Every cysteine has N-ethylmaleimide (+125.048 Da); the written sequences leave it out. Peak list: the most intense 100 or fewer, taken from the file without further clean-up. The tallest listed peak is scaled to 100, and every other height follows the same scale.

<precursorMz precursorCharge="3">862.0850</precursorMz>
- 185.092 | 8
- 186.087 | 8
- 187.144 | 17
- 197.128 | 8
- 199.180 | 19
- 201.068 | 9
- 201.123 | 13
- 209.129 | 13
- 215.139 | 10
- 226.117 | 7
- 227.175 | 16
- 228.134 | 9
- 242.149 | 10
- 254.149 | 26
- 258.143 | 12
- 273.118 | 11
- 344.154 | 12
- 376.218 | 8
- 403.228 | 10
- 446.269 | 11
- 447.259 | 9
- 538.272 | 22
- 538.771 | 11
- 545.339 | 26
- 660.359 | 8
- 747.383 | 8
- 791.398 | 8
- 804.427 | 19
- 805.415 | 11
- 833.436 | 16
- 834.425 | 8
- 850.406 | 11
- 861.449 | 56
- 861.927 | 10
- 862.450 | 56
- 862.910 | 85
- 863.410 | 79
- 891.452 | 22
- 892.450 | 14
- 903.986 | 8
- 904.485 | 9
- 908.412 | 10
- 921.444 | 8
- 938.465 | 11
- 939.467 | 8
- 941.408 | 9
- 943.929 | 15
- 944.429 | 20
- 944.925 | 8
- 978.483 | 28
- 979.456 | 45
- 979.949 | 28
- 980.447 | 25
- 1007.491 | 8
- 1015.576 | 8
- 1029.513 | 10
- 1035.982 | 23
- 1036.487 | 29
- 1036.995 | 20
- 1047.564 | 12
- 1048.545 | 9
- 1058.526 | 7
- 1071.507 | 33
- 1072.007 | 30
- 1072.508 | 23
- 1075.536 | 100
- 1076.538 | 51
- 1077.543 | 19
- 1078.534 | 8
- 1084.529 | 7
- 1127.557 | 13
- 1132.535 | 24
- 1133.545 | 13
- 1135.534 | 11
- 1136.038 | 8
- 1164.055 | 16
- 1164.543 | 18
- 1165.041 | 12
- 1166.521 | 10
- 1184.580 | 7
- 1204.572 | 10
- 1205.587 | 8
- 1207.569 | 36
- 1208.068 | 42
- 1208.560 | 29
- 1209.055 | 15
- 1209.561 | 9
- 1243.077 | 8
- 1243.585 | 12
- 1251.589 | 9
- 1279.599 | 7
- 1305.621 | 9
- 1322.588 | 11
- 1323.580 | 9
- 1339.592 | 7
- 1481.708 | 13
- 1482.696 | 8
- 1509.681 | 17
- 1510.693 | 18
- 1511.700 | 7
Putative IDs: unknown
Precursor neutral mass: 2583.233 Da

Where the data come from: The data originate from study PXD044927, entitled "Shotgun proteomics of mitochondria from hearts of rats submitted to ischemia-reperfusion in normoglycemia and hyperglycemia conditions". The sample was obtained from Rattus norvegicus. Conditions of this sample: material: cardiac mitochondria; treatment: ex vivo ischemia-reperfusion; medium: hyperglycemic Krebs-Henseleit buffer. The digesting enzyme was trypsin. The experiment used Q Exactive HF as its mass spectrometer.